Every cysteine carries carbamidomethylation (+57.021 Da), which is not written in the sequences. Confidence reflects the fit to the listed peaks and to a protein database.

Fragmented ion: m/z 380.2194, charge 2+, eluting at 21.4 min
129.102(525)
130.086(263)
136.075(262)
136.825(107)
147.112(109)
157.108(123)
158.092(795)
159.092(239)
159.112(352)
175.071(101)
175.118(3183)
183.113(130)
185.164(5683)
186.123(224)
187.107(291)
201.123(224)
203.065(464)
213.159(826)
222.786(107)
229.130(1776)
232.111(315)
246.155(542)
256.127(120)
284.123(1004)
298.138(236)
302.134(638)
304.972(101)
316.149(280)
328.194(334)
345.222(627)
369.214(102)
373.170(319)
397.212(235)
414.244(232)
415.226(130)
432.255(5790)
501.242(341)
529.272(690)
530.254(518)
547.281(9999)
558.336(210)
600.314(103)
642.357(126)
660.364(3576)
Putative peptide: VLDSVAR
Chance of being right: 0.99
Runners-up: none found
PTMs: none; Chemical formula: C32H58N10O11; Calculated monoisotopic mass: 758.4287 Da; Intensity explained: 91%; Protein's organism: Mus musculus
Fragment matches: 157.11 (y1-H2O), 158.09 (y1-NH3), 159.11 (int. SV-CO), 175.07 (int. DS-CO), 175.12 (y1), 185.16 (a2), 187.11 (int. SV), 203.07 (int. DS), 213.16 (b2), 229.13 (y2-NH3), 246.16 (y2), 284.12 (int. DSV-H2O), 298.14 (int. LDS-H2O), 302.13 (int. DSV), 316.15 (int. LDS), 328.19 (y3-NH3), 345.22 (y3), 373.17 (int. DSVA), 414.24 (y4-H2O), 432.26 (y4), 529.27 (y5-H2O), 530.25 (y5-NH3), 547.28 (y5), 642.36 (y6-H2O), 660.36 (y6)

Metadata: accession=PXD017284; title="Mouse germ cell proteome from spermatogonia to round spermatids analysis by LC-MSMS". The specimen is from Mus musculus. Experimental condition: material: male germ cells; fraction: fraction 2. Digestion enzyme: trypsin. Tandem mass spectra were obtained on Q Exactive HF by means of HCD fragmentation.